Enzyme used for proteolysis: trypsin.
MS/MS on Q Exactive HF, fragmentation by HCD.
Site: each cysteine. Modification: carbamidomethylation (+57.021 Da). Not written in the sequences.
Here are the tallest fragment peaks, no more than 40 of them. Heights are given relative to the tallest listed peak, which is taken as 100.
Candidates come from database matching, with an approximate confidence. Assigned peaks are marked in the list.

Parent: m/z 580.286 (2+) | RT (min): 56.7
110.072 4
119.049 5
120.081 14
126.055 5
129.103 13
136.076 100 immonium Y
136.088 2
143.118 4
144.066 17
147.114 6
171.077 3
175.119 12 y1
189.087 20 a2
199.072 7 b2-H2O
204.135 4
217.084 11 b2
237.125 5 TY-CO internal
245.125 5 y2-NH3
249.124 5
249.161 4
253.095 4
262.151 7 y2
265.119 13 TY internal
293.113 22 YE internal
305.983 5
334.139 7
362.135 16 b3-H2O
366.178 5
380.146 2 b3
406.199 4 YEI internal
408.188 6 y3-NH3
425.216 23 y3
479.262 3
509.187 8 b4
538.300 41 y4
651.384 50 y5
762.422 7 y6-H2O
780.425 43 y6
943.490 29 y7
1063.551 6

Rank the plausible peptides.
DTYEILYSR
Estimated confidence: near certain, 99%
Competing matches: none